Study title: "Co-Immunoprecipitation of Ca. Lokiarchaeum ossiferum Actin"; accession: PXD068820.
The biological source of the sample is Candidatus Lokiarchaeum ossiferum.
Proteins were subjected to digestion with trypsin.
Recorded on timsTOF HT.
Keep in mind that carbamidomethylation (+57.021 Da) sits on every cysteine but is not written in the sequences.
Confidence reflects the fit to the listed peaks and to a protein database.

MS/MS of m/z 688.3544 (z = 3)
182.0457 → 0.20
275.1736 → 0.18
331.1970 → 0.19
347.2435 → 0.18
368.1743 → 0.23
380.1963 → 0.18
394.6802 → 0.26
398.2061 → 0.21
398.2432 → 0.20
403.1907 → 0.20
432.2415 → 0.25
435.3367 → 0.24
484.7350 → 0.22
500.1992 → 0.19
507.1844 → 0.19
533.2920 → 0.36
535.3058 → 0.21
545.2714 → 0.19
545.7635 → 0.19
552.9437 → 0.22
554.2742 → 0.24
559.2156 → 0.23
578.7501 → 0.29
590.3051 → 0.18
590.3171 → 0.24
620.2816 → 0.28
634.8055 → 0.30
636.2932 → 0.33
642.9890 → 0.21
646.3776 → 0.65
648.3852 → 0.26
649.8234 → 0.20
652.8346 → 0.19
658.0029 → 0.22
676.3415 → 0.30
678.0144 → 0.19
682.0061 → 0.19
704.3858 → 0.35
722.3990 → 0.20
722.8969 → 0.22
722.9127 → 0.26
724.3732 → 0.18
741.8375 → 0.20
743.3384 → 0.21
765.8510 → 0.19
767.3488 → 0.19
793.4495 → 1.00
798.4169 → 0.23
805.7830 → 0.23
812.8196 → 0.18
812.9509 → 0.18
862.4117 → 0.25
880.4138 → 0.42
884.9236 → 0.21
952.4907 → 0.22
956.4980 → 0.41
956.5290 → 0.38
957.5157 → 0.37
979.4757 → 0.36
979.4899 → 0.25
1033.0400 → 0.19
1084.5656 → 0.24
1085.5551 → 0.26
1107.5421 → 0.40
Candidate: LHEVQDTGVQYFITTSPK, 0.99
Chemical formula: C93H143N23O30 | Theoretical neutral mass: 2062.0371 Da | Mass error: +2.1 ppm | Bond coverage: 9 of 17 | Order not shown by the fragments: L1-E3, V4-G8, S16-K18
Fragment assignments:
331.1970: y3
432.2415: y4
533.2920: y5
646.3776: y6
793.4495: y7
956.4980: y8
1084.5656: y9
380.1963: b3
880.4138: b8
979.4899: b9
1107.5421: b10
554.2742: b10(2+)
403.1907: b7-H2O(2+)
862.4117: b8-H2O
545.2714: b10-H2O(2+)
545.7635: b10-NH3(2+)